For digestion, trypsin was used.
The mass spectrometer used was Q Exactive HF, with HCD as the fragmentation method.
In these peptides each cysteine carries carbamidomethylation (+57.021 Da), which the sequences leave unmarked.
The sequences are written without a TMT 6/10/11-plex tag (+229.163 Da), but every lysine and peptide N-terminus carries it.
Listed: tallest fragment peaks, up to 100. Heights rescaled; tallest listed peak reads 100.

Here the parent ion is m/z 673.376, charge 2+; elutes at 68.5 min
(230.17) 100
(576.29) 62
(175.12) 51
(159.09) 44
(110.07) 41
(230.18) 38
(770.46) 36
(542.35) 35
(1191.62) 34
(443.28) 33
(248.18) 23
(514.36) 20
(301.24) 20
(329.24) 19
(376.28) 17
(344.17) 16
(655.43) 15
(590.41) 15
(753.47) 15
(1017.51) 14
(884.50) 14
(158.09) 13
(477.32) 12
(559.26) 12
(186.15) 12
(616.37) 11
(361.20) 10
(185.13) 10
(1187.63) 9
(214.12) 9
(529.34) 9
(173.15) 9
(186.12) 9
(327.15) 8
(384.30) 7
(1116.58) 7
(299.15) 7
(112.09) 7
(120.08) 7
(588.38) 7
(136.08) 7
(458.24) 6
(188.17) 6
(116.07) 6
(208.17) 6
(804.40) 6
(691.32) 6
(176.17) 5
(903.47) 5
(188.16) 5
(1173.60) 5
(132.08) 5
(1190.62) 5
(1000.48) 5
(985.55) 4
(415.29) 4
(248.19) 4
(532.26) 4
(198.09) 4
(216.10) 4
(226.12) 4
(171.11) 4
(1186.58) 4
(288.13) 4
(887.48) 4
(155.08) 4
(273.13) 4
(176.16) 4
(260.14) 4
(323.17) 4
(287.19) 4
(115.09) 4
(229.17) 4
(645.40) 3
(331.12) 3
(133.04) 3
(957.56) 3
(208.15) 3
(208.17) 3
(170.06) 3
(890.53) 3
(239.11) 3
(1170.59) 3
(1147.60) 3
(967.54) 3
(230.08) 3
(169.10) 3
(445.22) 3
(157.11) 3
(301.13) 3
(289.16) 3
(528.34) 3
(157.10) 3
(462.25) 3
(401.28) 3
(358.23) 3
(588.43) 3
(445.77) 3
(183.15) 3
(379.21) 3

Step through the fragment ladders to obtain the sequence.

A neutral mass of 1344.737 Da follows from the precursor at m/z 673.376 with charge 2+.

The y series goes from the C-terminus, and its starting value is water plus a proton (19.018):
y1 175.12: +156.10 = R
y2 361.20: +186.08 = W
y3 462.25: +101.05 = T
y4 576.29: +114.04 = N
y5 691.32: +115.03 = D
y6 804.40: +113.08 = L/I
y7 903.47: +99.07 = V
y8 1017.51: +114.04 = N
From the last y ion to the intact peptide (MH+): 328.23 = V with the terminal +229.16

b ions read from the N-terminal end; the starting point is a proton (1.007):
b1 329.24: +328.23 = V with the terminal +229.16
b2 443.28: +114.04 = N
b3 542.35: +99.07 = V
b4 655.43: +113.08 = L/I
b5 770.46: +115.03 = D
b6 884.50: +114.04 = N
b7 985.55: +101.05 = T
Spacing between the final b ion and MH+ minus water: 342.18 = a gap (could be R + W, in either order)

Matched to VNVIDNTWR, 1344.735 Da calc. Note that the steps do not separate L from I.

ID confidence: firm, 99%
Ion assignments:
- 230.17: tag ion
- 576.29: y4
- 175.12: y1
- 159.09: imm(W)
- 770.46: b5
- 542.35: b3
- 443.28: b2
- 514.36: a3
- 301.24: a1
- 329.24: b1
- 344.17: y2-NH3
- 655.43: b4
- 1017.51: y8
- 884.50: b6
- 158.09: y1-NH3
- 559.26: y4-NH3
- 361.20: y2
- 214.12: int NV
- 186.12: int NV-CO
- 112.09: imm(R-NH3)
- 804.40: y6
- 691.32: y5
- 903.47: y7
- 1000.48: y8-NH3
- 985.55: b7
- 415.29: a2
- 198.09: int NT-H2O
- 216.10: int NT
- 288.13: int TW
- 260.14: int TW-CO
- 331.12: int DNT
- 957.56: a7
- 967.54: b7-H2O
- 230.08: int DN
- 445.22: y3-NH3
- 157.11: y1-H2O
- 462.25: y3